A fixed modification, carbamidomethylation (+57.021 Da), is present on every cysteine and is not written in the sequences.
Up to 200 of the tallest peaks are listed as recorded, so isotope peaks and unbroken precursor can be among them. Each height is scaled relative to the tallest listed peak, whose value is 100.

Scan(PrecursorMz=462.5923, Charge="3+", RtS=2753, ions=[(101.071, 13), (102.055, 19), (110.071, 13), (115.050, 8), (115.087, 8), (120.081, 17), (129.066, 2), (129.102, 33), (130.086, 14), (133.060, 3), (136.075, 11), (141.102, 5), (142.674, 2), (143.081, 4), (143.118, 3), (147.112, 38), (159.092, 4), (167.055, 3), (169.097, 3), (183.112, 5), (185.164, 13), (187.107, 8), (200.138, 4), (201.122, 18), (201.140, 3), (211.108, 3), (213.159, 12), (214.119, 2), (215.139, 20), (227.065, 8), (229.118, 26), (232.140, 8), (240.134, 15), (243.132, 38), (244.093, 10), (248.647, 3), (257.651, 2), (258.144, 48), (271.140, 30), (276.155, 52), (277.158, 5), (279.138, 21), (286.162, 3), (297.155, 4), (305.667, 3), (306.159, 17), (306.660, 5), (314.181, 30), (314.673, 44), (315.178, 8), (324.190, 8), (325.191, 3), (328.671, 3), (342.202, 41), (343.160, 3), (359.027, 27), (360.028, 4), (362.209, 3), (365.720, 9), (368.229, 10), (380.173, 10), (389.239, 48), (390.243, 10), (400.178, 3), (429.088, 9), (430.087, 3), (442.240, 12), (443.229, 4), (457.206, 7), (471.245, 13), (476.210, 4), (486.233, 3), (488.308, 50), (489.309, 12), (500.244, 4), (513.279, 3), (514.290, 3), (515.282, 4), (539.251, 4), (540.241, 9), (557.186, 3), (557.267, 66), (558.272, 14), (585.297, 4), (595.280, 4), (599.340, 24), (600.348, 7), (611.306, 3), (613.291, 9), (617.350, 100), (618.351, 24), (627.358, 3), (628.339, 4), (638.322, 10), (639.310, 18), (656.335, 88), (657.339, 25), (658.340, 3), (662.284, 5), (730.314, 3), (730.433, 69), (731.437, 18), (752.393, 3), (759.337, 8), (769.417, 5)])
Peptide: AK[GG]QDVIEVIEK 99%
Mods: a diglycine remnant of ubiquitin on K2
Molecular formula: C60H104N16O21
Bonds covered: 9 of 10
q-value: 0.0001
From protein: DNA-directed RNA polymerase II subunit RPB1 (Polr2a, P08775)
Position in protein: 709-719
Organism: Mus musculus
Matched peaks: [(147.11, "y1"), (276.16, "y2"), (389.24, "y3"), (488.31, "y4"), (617.35, "y5"), (730.43, "y6"), (365.72, "y6²⁺"), (314.18, "b2"), (442.24, "b3"), (557.27, "b4"), (279.14, "b4²⁺"), (656.34, "b5"), (328.67, "b5²⁺"), (769.42, "b6"), (129.10, "y1-H2O"), (130.09, "y1-NH3"), (258.14, "y2-H2O"), (599.34, "y5-H2O"), (297.16, "b2-NH3"), (539.25, "b4-H2O"), (540.24, "b4-NH3"), (638.32, "b5-H2O"), (639.31, "b5-NH3"), (752.39, "b6-NH3"), (628.34, "a5"), (185.16, "internal-VI-CO"), (201.12, "internal-EV-CO"), (211.11, "internal-EV-H2O"), (213.16, "internal-VI"), (215.14, "internal-IE-CO"), (229.12, "internal-EV"), (243.13, "internal-IE"), (244.09, "internal-QD"), (324.19, "internal-VIE-H2O"), (342.20, "internal-VIE"), (343.16, "internal-QDV"), (471.25, "internal-EVIE"), (486.23, "internal-K[GG]QD"), (585.30, "internal-K[GG]QDV"), (101.07, "imm Q"), (102.06, "imm E"), (277.16, "y2+i"), (325.19, "internal-VIE-H2O+i"), (390.24, "y3+i"), (489.31, "y4+i"), (558.27, "b4+i"), (600.35, "y5-H2O+i"), (618.35, "y5+i"), (657.34, "b5+i"), (658.34, "b5+2i"), (731.44, "y6+i")]

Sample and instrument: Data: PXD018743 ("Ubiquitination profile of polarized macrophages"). The sample was taken from Mus musculus. Sample conditions: material: macrophages; treatment: lipopolysaccharide; extract: K-ε-GG ubiquitin remnant peptide enrichment. The proteins were cleaved with trypsin. Setup: Q Exactive, HCD.